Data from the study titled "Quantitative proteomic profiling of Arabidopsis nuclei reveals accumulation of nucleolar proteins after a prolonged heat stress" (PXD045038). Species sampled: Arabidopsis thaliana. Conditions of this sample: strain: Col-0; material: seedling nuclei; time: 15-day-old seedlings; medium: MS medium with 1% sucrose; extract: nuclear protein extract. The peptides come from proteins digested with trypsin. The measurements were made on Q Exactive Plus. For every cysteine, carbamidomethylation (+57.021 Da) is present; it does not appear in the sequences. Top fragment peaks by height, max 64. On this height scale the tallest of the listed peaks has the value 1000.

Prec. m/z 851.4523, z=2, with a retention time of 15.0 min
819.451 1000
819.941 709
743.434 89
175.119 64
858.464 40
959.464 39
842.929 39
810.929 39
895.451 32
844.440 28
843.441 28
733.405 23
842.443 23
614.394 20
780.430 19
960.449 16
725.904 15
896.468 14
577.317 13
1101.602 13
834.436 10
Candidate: SM(ox)PIRKDDEVQIVR
Confidence: strong, 90%
Chemical formula: C71H124N22O24S; Mass error: +1.2 ppm; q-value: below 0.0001
Ions assigned: y1 175.119, y5 614.394, y6 743.434, y7 858.464, y9 1101.602, b7 844.440, b8 959.464, y12-NH3 2+ 725.904, precursor-CH4SO 2+ 819.451, precursor-H2O 2+ 842.443, precursor-NH3 2+ 842.929